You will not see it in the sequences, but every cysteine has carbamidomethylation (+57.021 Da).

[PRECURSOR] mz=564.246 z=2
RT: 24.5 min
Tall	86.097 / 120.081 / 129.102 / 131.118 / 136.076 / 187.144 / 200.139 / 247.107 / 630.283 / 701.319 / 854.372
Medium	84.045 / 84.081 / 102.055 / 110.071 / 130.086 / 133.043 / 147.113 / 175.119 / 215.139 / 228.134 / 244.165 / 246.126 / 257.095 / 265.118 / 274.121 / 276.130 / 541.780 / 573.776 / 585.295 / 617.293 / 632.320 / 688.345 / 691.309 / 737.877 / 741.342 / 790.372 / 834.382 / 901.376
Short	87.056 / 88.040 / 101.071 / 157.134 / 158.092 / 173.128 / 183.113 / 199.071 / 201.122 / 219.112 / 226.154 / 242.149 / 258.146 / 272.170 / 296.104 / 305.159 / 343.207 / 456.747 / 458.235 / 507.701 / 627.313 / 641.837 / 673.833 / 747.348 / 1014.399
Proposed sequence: LCYDM[+15.9949]ANPK
Match probability: 99%
Modifications: oxidation on M5 | Elemental formula: C47H74N12O16S2 | Monoisotopic mass: 1126.4787 Da | Explained intensity: 36% | Bond coverage: 5 of 8 | Organism: Nasonia vitripennis | Stretches of unproven order: D4-N7
Identified fragments:
ion	m/z
Imm-L/I	86.10
y1-H2O	129.10
Imm-Y	136.08
y7	854.37
y2	244.17
Imm-K-NH3	84.08
y1	147.11
b2	274.12
y7-CH4SO	790.37
y6	691.31
y1-NH3	130.09
Imm-C(cam)	133.04
a2	246.13
Imm-D	88.04
Imm-N	87.06
y8	1014.40
y2-H2O	226.15
y8^2	507.70
y6-CH4SO	627.31

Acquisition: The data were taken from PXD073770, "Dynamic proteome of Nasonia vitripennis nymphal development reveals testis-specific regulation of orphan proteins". The sample is from Nasonia vitripennis. Protease: trypsin. The instrument in this experiment was Q Exactive HF.